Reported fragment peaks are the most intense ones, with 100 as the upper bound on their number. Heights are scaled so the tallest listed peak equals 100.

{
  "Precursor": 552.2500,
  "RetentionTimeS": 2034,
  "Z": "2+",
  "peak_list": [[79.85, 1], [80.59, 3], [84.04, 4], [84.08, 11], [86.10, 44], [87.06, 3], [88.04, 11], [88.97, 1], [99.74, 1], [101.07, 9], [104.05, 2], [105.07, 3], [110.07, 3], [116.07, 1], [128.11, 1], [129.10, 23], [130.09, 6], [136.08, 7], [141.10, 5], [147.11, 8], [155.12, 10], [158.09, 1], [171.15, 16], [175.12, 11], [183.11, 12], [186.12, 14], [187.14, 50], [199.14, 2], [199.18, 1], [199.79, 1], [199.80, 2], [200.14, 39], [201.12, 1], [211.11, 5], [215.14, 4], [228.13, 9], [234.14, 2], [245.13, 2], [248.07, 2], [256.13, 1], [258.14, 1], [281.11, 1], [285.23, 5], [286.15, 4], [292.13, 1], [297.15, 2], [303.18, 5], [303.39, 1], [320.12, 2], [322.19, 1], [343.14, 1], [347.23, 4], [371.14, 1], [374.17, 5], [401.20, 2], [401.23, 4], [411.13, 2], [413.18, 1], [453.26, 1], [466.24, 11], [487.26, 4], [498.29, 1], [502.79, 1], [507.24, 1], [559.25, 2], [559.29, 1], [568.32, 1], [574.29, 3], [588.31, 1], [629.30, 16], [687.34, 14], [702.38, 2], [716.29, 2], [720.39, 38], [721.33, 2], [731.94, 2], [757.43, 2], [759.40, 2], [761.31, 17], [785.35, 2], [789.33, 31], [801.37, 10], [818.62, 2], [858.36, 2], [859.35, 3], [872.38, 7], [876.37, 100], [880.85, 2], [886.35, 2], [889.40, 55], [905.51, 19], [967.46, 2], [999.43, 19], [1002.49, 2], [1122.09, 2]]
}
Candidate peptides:
* NLSC(cam)YYQR, probability 0.99
Modified residues: carbamidomethylation on C4 | Theoretical neutral mass: 1102.4866 Da | Precursor error: -1.0 ppm | Matched intensity: 40% | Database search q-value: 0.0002 | Protein: Glycogen [starch] synthase (A0A3Q0KCW2) | Measured neutral mass: 1102.485 Da
Peak identities: {"84.04": "imm(Q-NH3)", "86.10": "imm(L/I)", "87.06": "a1+", "101.07": "imm(Q)", "136.08": "imm(Y)", "158.09": "y1-NH3+", "175.12": "y1+", "200.14": "a2+", "211.11": "b2-NH3+", "228.13": "b2+", "286.15": "y2-NH3+", "297.15": "b3-H2O+", "303.18": "y2+", "411.13": "int(SC(cam)Y)", "466.24": "y3+", "629.30": "y4+", "789.33": "y5+", "858.36": "y6-H2O+", "859.35": "y6-NH3+", "876.37": "y6+"}

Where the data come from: Sample origin: Schistosoma mansoni. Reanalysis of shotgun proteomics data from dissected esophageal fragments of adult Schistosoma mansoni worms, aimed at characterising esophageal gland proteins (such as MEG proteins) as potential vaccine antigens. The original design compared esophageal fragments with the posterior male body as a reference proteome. Enzymatic digestion was performed using trypsin. Source instrument: Q Exactive HF.